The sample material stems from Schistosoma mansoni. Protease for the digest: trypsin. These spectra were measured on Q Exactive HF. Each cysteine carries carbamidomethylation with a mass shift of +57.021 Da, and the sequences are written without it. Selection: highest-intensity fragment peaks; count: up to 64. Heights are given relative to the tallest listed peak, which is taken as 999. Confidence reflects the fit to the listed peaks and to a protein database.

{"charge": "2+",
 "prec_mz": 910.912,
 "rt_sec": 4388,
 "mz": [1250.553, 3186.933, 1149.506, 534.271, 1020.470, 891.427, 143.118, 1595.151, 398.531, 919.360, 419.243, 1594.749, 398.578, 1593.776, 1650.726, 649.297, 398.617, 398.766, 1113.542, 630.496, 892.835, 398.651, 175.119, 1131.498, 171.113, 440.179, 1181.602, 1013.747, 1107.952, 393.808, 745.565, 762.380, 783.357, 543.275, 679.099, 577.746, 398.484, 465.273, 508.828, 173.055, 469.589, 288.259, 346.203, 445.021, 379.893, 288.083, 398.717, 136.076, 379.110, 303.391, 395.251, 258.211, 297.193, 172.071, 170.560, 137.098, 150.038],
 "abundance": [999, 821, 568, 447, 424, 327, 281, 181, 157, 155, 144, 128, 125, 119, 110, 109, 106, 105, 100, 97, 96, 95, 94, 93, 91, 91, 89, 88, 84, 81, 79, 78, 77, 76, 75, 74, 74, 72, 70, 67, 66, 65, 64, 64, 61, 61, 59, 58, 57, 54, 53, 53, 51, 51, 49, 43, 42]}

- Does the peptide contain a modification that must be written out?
  No, nothing to report.

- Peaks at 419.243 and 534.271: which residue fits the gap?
  Gap 115.028: aspartate (D), residue mass 115.027.

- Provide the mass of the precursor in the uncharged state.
  In daltons, 1819.809, from (m/z − 1.00728) × 2.

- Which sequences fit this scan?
  GLGDDLTEEEIDDMIR, almost certain, 99%

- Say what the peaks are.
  {"143.118": "a2", "171.113": "b2", "173.055": "internal-GD", "175.119": "y1", "288.083": "internal-GDD", "419.243": "y3", "440.179": "b5-H2O", "534.271": "y4", "649.297": "y5", "762.380": "y6", "783.357": "b8-H2O", "891.427": "y7", "1020.470": "y8", "1131.498": "y9-H2O", "1149.506": "y9", "1250.553": "y10", "1650.726": "y14"}

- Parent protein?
  20 kDa calcium-binding protein (SM20, P15845), residues 117 to 132; number of other genes with the same peptide: 2.

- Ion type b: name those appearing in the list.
  b2.